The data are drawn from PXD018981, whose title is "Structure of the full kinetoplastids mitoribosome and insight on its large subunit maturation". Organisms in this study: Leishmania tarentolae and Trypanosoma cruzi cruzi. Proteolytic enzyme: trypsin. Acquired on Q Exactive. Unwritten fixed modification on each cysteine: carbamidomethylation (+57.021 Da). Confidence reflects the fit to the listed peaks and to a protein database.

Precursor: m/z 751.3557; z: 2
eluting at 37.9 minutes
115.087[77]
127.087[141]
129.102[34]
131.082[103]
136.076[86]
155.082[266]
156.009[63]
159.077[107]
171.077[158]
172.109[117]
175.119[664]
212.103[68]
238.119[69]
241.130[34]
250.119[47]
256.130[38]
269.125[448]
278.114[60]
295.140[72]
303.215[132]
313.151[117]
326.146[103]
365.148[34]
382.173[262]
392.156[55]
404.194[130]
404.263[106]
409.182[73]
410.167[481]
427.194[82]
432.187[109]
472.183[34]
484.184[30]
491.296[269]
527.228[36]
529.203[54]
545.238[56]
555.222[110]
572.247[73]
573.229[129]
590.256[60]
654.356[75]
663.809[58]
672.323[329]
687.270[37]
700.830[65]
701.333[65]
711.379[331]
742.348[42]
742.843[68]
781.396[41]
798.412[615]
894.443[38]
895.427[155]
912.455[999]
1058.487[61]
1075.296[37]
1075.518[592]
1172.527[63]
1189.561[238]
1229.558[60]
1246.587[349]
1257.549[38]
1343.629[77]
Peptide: TGPGNYNSGYSTKR, probability 99%
Mass error: +0.8 ppm
Share of listed intensity explained: 87%
Backbone bonds with an ion: 13 of 13
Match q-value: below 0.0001
Source protein: Uncharacterized protein (LtaPh_1507700, A0A640KDV4)
Protein positions: 58-71
Precursor neutral mass: 1500.697 Da
Residues the ladder does not order: none
Assignments: GP-CO internal = 127.087; a2 = 131.082; imm(Y) = 136.076; GP internal = 155.082; b2 = 159.077; y1 = 175.119; GPG internal = 212.103; b3-H2O = 238.119; NY-CO internal = 250.119; b3 = 256.130; PGN internal = 269.125; NY internal = 278.114; b4-H2O = 295.140; y2 = 303.215; b4 = 313.151; GPGN internal = 326.146; YNS internal = 365.148; NYN internal = 392.156; y3 = 404.263; b5-H2O = 409.182; b5-NH3 = 410.167; b5 = 427.194; PGNY internal = 432.187; y4 = 491.296; b6-H2O = 572.247; b6-NH3 = 573.229; b6 = 590.256; y5 = 654.356; y12-NH3²⁺ = 663.809; y12²⁺ = 672.323; b7-NH3 = 687.270; y13²⁺ = 700.830; y13²⁺ 13C = 701.333; y6 = 711.379; p-H2O²⁺ = 742.348; p-NH3²⁺ = 742.843; y7-NH3 = 781.396; y7 = 798.412; y8-H2O = 894.443; y8-NH3 = 895.427; y8 = 912.455; y9-NH3 = 1058.487; y9 = 1075.518; y10-NH3 = 1172.527; y10 = 1189.561; y11-NH3 = 1229.558; y11 = 1246.587; y12 = 1343.629